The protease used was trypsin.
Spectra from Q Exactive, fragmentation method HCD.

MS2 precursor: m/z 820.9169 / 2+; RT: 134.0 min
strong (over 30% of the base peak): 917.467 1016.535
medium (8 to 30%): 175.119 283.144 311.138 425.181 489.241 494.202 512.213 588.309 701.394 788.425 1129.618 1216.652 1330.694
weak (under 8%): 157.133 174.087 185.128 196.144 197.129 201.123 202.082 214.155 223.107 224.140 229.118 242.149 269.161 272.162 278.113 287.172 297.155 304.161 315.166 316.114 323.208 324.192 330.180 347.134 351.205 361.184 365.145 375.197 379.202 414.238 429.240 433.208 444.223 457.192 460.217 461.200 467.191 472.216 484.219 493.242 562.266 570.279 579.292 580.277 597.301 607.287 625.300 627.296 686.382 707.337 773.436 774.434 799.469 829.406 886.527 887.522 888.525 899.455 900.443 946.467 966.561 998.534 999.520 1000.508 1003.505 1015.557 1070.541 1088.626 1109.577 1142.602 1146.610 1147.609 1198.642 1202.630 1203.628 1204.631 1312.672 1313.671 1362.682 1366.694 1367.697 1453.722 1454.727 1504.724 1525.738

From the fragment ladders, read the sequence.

A neutral mass of 1639.819 Da follows from the precursor at m/z 820.9169 with charge 2+.

y ladder as read from the C-terminus, with water plus a proton (19.018) as the base:
y1 175.119: +156.101 = R
y2 304.161: +129.042 = E
y3 375.197: +71.036 = A
y4 489.241: +114.044 = N
y5 588.309: +99.068 = V
y6 701.394: +113.085 = L/I
y7 788.425: +87.031 = S
y8 917.467: +129.042 = E
y9 1016.535: +99.068 = V
y10 1129.618: +113.083 = L/I
y11 1216.652: +87.034 = S
y12 1330.694: +114.042 = N
Subtracting the last y ion from MH+: 310.13 = possibly F + Y

Here is the b series, read from the N-terminus and starting from a proton (1.007):
b2 311.138: +310.131 = possibly F + Y
b3 425.181: +114.043 = N
b4 512.213: +87.032 = S
b5 625.300: +113.087 = L/I

These singly charged ions give only part of the sequence: [310.131]NSLVESLVNAER. L = Leu or Ile.

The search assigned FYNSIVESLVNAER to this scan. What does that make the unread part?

FY weighs 310.132, for the gap of 310.131.
Peptide mass: 1639.821 Da (calculated).

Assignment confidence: very high, 99%
Fragment matches: 175.119 -> y1 | 304.161 -> y2 | 375.197 -> y3 | 489.241 -> y4 | 588.309 -> y5 | 701.394 -> y6 | 788.425 -> y7 | 917.467 -> y8 | 1016.535 -> y9 | 1129.618 -> y10 | 1216.652 -> y11 | 1330.694 -> y12 | 311.138 -> b2 | 425.181 -> b3 | 512.213 -> b4 | 625.300 -> b5 | 472.216 -> y4-17 | 899.455 -> y8-18 | 900.443 -> y8-17 | 998.534 -> y9-18 | 1198.642 -> y11-18 | 1312.672 -> y12-18 | 1313.671 -> y12-17 | 494.202 -> b4-18 | 607.287 -> b5-18 | 707.337 -> b6-17 | 283.144 -> a2 | 484.219 -> a4 | 597.301 -> a5 | 174.087 -> NS-28 internal | 201.123 -> SI internal | 202.082 -> NS internal | 229.118 -> VE internal | 278.113 -> YN internal | 297.155 -> NSI-18 internal | 315.166 -> NSI internal | 347.134 -> YNS-18 internal | 365.145 -> YNS internal
Apparently also in the isolation window: QIVLIYAGTHGYLDDIPVESVR/3 at m/z 820.11, with 242.149 -> b2 | 686.382 -> y6 | 799.469 -> y7 | 1142.602 -> y10 | 1362.682 -> y12